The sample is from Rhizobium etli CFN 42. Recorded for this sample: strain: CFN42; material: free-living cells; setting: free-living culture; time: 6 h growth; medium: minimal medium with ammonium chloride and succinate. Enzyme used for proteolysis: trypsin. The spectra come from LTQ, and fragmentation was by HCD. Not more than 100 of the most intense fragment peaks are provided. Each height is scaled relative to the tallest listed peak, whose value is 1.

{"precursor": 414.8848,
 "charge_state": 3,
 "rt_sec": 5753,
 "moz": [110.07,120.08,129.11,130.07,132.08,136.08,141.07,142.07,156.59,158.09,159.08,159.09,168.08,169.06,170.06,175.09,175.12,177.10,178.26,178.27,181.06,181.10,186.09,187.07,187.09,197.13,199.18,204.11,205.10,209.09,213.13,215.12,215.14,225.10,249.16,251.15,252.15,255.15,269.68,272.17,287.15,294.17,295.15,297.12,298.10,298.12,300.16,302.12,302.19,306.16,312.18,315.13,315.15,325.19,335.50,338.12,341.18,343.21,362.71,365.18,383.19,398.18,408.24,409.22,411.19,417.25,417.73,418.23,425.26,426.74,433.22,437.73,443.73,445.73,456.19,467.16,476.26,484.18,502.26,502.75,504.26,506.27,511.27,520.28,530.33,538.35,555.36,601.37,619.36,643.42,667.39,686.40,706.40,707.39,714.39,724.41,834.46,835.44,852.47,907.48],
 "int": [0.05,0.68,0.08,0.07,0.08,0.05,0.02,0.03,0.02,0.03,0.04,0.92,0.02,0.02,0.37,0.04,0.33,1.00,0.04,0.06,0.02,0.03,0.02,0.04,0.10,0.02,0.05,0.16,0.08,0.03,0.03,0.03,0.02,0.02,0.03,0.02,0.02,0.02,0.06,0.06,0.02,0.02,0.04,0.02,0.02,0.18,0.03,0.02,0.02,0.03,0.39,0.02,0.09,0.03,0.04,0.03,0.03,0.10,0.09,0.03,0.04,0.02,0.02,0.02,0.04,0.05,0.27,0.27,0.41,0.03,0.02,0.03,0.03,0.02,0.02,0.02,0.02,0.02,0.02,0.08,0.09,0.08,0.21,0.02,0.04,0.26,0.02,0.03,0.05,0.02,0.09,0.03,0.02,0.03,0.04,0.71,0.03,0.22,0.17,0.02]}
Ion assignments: 175.12 y1 +R, 312.18 y2 +H, 156.59 y2^2+, 425.26 y3 +I, 213.13 y3^2+, 538.35 y4 +I, 269.68 y4^2+, 667.39 y5 +E, 724.41 y6 +G, 362.71 y6^2+, 852.47 y7 +Q, 426.74 y7^2+, 205.10 b2 +GF, 158.09 y1-NH3, 294.17 y2-H2O, 295.15 y2-NH3, 408.24 y3-NH3, 325.19 y5-H2O^2+, 706.40 y6-H2O, 707.39 y6-NH3, 834.46 y7-H2O, 835.44 y7-NH3, 417.73 y7-H2O^2+, 418.23 y7-NH3^2+, 511.27 y8-NH3^2+, 187.09 b2-H2O, 177.10 a2, 159.08 internal GE-CO, 169.06 internal GE-H2O, 186.09 internal QG, 187.07 internal GE, 251.15 internal IH, 287.15 internal WQ-CO, 297.12 internal QGE-H2O, 300.16 internal GEI, 315.13 internal QGE, 315.15 internal WQ, 110.07 imm. H, 120.08 imm. F, 159.09 imm. W
Proposed peptide: GFWQGEIIHR (confident)
Calculated mass: 1241.6305 Da
Error: +1.6 ppm
Explained intensity: 72%
Backbone bonds with an ion: 8 of 9
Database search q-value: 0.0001
Protein: Sensor protein FixL (fixL, Q2JYD8)
Position in protein: 65-74
Protein's organism: Rhizobium etli
Precursor neutral mass: 1241.633 Da
Order taken from the database: G1-F2
Likely co-fragmented peptide: REFAPLIIER [z=3] - 417.25 y3, 433.22 b3, 504.26 b4, 530.33 y4, 643.42 y5, 714.39 b6